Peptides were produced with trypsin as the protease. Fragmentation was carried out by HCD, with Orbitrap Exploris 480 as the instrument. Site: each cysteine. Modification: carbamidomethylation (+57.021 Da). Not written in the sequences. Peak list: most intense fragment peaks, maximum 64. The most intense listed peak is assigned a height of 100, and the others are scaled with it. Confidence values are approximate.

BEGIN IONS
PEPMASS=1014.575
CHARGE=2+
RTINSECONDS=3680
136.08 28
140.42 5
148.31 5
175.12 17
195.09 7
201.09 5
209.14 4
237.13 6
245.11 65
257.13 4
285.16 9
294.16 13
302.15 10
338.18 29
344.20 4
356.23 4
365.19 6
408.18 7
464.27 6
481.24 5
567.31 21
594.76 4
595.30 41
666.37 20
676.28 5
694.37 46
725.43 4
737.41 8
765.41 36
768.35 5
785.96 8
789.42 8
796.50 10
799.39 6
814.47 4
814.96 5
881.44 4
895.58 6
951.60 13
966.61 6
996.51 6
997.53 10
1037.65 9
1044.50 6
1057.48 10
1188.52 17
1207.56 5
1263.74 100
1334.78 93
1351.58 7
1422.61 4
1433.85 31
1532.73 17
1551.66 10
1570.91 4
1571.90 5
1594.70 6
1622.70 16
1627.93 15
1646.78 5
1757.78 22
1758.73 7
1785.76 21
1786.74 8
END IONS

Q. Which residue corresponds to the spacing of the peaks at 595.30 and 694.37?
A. A gap of 99.07 fits valine (V), residue mass 99.07.

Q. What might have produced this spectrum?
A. GLMVGHVAPEAAVGGPIALIR - 99%

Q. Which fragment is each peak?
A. [(175.12, "y1"), (195.09, "int. GH"), (201.09, "int. EA"), (209.14, "int. HV-28"), (237.13, "int. HV"), (285.16, "int. AVGG"), (294.16, "int. VGH"), (302.15, "b3"), (344.20, "int. LMV"), (365.19, "int. GHVA"), (567.31, "a6"), (595.30, "b6"), (666.37, "a7"), (694.37, "b7"), (737.41, "a8"), (765.41, "b8"), (785.96, "y16^2"), (796.50, "y8"), (814.47, "y17^2"), (814.96, "y17^2 iso1"), (895.58, "y9"), (966.61, "y10"), (1037.65, "y11"), (1263.74, "y13"), (1334.78, "y14"), (1433.85, "y15"), (1570.91, "y16"), (1571.90, "y16 iso1"), (1627.93, "y17")]
Probably co-isolated: GIREDLDEEMYAEAYPE, 2+, precursor 1015.44. Ions: y2 245.11, y3 408.18, b7 799.39, b9 1057.48, b10 1188.52, b11 1351.58, b13 1551.66, b14 1622.70, b15 1785.76